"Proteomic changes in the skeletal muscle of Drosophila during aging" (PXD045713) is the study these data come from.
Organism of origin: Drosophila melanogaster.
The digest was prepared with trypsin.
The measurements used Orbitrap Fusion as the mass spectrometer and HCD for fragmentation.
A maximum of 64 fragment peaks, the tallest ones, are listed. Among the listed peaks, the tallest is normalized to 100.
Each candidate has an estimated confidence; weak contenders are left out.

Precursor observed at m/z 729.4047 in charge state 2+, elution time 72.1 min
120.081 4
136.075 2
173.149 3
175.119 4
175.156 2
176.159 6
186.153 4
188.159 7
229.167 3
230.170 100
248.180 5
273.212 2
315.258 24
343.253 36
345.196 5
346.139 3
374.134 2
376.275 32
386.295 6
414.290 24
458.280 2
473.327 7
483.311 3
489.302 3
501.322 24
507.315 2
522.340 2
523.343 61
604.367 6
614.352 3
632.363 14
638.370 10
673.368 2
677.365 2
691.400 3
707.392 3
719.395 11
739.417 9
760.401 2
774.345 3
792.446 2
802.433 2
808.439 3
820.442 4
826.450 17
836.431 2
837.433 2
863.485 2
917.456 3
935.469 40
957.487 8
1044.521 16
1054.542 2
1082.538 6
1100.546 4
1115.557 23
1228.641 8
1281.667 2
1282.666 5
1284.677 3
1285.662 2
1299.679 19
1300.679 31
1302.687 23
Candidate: (+229.16)-LASMSTDFK(+229.16) - secure, 99%
Molecular formula: C59[13C]8H110N12[15N]2O19S
Monoisotopic mass: 1456.8001 Da
Error: -3.6 ppm
Bonds covered: 8 of 8
Protein match: Syntaxin-5 (Syx5, Q24509)
Organism: Drosophila melanogaster
What each peak is:
120.081 4 Imm-F
136.075 2 none
173.149 3 none
175.119 4 none
175.156 2 none
176.159 6 none
186.153 4 none
188.159 7 none
229.167 3 none
230.170 100 intact tag
248.180 5 none
273.212 2 none
315.258 24 a1
343.253 36 b1
345.196 5 none
346.139 3 none
374.134 2 none
376.275 32 y1
386.295 6 a2
414.290 24 b2
458.280 2 none
473.327 7 a3
483.311 3 b3-H2O
489.302 3 none
501.322 24 b3
507.315 2 none
522.340 2 none
523.343 61 y2
604.367 6 a4
614.352 3 b4-H2O
632.363 14 b4
638.370 10 y3
673.368 2 none
677.365 2 none
691.400 3 a5
707.392 3 none
719.395 11 b5
739.417 9 y4
760.401 2 none
774.345 3 none
792.446 2 a6
802.433 2 b6-H2O
808.439 3 y5-H2O
820.442 4 b6
826.450 17 y5
836.431 2 none
837.433 2 none
863.485 2 none
917.456 3 b7-H2O
935.469 40 b7
957.487 8 y6
1044.521 16 y7
1054.542 2 a8
1082.538 6 b8
1100.546 4 none
1115.557 23 y8
1228.641 8 none
1281.667 2 none
1282.666 5 none
1284.677 3 none
1285.662 2 none
1299.679 19 none
1300.679 31 none
1302.687 23 none